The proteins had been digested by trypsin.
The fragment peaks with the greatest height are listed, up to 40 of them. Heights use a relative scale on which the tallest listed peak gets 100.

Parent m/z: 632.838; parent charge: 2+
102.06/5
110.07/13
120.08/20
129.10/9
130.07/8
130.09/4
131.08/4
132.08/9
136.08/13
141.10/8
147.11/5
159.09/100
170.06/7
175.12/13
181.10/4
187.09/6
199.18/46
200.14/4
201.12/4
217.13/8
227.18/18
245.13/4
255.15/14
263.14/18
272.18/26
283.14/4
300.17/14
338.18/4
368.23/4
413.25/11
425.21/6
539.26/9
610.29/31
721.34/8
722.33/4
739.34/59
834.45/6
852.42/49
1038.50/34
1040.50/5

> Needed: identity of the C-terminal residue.
Arginine, written R.

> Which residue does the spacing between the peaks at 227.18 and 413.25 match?
Subtraction gives 186.07, which matches the residue mass of tryptophan (W) (186.08).

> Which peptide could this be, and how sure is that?
LLWLEANSYR
Estimated confidence: confident, 99%
Close rivals: -

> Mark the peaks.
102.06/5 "imm E"
110.07/13 "unassigned"
120.08/20 "unassigned"
129.10/9 "unassigned"
130.07/8 "unassigned"
130.09/4 "unassigned"
131.08/4 "unassigned"
132.08/9 "unassigned"
136.08/13 "imm Y"
141.10/8 "unassigned"
147.11/5 "unassigned"
159.09/100 "imm W"
170.06/7 "unassigned"
175.12/13 "y1"
181.10/4 "unassigned"
187.09/6 "unassigned"
199.18/46 "a2"
200.14/4 "unassigned"
201.12/4 "unassigned"
217.13/8 "unassigned"
227.18/18 "b2"
245.13/4 "unassigned"
255.15/14 "unassigned"
263.14/18 "unassigned"
272.18/26 "internal LW-CO"
283.14/4 "unassigned"
300.17/14 "internal LW"
338.18/4 "y2"
368.23/4 "unassigned"
413.25/11 "b3"
425.21/6 "y3"
539.26/9 "y4"
610.29/31 "y5"
721.34/8 "unassigned"
722.33/4 "unassigned"
739.34/59 "y6"
834.45/6 "unassigned"
852.42/49 "y7"
1038.50/34 "y8"
1040.50/5 "unassigned"